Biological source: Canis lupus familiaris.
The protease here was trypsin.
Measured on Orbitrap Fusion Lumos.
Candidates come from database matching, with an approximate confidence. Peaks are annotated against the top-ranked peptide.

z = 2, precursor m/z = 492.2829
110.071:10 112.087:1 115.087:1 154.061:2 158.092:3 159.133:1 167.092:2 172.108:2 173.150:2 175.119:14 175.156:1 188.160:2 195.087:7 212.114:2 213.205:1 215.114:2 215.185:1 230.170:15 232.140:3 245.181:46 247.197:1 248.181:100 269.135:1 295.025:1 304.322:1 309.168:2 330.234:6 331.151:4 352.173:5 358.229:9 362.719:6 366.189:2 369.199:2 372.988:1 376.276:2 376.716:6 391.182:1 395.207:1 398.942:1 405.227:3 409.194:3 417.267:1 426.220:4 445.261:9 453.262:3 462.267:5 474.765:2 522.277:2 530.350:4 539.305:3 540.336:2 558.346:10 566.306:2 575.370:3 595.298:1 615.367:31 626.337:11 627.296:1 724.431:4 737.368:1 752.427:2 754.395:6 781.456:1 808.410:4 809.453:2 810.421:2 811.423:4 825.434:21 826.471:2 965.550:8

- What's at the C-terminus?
  It is arginine (R).

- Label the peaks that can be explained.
  175.119 (y1), 232.140 (y2), 369.199 (y3), 426.220 (y4), 539.305 (y5), 626.337 (y6), 358.229 (b1), 445.261 (b2), 558.346 (b3), 615.367 (b4), 752.427 (b5), 376.716 (b5++), 809.453 (b6), 405.227 (b6++), 158.092 (y1-NH3), 215.114 (y2-NH3), 352.173 (y3-NH3), 409.194 (y4-NH3), 522.277 (y5-NH3), 540.336 (b3-H2O), 330.234 (a1), 417.267 (a2), 530.350 (a3), 724.431 (a5), 781.456 (a6), 110.071 (imm(H)), 112.087 (imm(R-NH3)), 230.170 (cleaved tag)

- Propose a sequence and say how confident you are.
  1) [TMT6plex]-QSLGHGR - 99%

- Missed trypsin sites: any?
  No missed cleavages.

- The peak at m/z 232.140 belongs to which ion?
  At m/z 232.140: y2, corresponding to the last 2 residues (GR), charge 1+.

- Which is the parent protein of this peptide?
  Hornerin (HRNR, Q86YZ3, Homo sapiens), residues 292 to 298.

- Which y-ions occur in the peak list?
  y1, y2, y3, y4, y5 and y6.